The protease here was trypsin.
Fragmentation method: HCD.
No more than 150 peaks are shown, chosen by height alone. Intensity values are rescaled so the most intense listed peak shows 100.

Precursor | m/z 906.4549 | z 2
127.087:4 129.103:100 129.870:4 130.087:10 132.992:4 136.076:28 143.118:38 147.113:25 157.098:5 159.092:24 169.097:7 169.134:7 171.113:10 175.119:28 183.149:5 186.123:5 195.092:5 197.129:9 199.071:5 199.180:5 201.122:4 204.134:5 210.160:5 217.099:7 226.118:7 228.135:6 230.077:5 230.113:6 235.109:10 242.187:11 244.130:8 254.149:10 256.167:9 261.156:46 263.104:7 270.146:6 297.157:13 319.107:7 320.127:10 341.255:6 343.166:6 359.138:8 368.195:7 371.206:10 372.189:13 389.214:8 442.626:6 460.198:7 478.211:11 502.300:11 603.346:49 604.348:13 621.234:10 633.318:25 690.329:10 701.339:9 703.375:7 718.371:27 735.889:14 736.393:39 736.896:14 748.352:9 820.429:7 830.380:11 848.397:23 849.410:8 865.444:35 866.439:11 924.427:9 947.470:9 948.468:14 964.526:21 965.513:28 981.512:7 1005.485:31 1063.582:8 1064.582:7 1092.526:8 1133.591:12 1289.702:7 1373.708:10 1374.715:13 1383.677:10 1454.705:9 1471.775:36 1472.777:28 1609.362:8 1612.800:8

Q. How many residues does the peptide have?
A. The peptide is 16 residues long.

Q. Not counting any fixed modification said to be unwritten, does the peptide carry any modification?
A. Yes, it carries deamidation on N10.

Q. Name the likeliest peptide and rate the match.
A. FDGWDKVVFN[+0.9840]TLQGGK (prob. 99%)

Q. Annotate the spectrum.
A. {"129.103": "y1-18", "130.087": "y1-17", "147.113": "y1", "159.092": "Imm-W", "186.123": "y2-18", "204.134": "y2", "235.109": "a2", "244.130": "y3-17", "261.156": "y3", "263.104": "b2", "320.127": "b3", "359.138": "internal DGW", "371.206": "y4-18", "372.189": "y4-17", "389.214": "y4", "502.300": "y5", "603.346": "y6", "604.348": "y6+i", "621.234": "b5", "701.339": "y7-17", "718.371": "y7", "830.380": "b7-18", "848.397": "b7", "865.444": "y8", "947.470": "b8", "964.526": "y9", "1063.582": "y10", "1064.582": "y10+i"}

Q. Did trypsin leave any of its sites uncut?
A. 1 altogether: after K6.

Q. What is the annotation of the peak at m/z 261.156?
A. m/z 261.156, ion y3, the last 3 residues (GGK), charge 1+.

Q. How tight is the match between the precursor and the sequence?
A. With a calculated m/z of 906.4518, the error comes to +3.4 ppm.

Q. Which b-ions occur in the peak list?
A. b2, b3, b5, b7 and b8.